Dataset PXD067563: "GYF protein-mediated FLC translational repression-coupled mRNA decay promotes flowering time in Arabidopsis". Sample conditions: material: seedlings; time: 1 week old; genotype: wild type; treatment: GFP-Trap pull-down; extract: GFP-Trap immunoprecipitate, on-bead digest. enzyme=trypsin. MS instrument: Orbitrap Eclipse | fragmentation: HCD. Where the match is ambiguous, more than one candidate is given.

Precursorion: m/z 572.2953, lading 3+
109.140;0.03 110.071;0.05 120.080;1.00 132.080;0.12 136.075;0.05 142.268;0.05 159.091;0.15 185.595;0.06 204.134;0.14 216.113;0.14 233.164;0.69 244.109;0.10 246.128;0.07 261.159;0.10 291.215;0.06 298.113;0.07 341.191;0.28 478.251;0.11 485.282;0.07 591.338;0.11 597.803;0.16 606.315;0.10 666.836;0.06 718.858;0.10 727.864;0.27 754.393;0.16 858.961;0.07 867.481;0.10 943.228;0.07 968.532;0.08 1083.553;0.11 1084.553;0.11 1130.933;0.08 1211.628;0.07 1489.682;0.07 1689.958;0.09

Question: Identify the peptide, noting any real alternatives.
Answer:
  FLGWQDTLYLHHGK	99%

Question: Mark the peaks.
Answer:
ion	m/z
y2	204.134
y3	341.191
y4	478.251
y5	591.338
y6	754.393
y7	867.481
y8	968.532
y9	1083.553
y10	1211.628
y10++	606.315
y12++	727.864
b2	261.159
y10-NH3++	597.803
y12-H2O++	718.858
a2	233.164
int GW-CO	216.113
int GW	244.109
H immonium	110.071
F immonium	120.080
Y immonium	136.075
W immonium	159.091
y9 M+1	1084.553

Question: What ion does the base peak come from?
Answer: That's F immonium at m/z 120.080, in other words the immonium ion of phenylalanine.